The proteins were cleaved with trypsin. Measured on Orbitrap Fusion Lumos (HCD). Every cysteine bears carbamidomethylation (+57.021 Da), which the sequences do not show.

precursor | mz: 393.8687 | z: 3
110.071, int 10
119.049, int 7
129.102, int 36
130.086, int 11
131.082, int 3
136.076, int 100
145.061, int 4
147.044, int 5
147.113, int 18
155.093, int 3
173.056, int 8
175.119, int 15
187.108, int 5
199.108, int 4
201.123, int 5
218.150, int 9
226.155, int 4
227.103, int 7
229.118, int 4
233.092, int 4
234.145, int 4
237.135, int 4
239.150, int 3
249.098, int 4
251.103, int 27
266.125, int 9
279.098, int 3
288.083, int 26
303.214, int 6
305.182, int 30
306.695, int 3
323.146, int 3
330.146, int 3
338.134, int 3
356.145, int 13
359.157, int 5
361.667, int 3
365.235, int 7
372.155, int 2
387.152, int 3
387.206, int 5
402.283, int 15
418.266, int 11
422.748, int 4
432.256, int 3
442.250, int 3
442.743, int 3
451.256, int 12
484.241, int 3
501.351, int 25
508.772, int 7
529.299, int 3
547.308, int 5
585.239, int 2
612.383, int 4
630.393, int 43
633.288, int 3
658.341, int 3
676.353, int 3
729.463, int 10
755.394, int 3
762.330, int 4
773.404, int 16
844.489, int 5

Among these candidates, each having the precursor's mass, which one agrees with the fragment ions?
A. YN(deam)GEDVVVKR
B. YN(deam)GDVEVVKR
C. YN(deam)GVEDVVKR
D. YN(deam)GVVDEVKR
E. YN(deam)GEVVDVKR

B; YN(deam)GDVEVVKR. b and y ions matched in the spectrum: 9 for A, 12 for B, 9 for C, 8 for D and 8 for E.

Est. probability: 0.90
Explained peaks: imm Y = 136.076; internal N(deam)G-CO = 145.061; internal N(deam)G = 173.056; y(1) = 175.119; internal VE-CO = 201.123; internal VE = 229.118; a(2) = 251.103; b(2) = 279.098; internal N(deam)GD = 288.083; y(2) = 303.214; y(5)-H2O++ = 306.695; y(6)++ = 365.235; internal N(deam)GDV = 387.152; y(3) = 402.283; y(7)++ = 422.748; y(8)-H2O++ = 442.250; y(8)-NH3++ = 442.743; y(8)++ = 451.256; y(4) = 501.351; y(9)++ = 508.772; y(5)-H2O = 612.383; y(5) = 630.393; y(6) = 729.463; y(7) = 844.489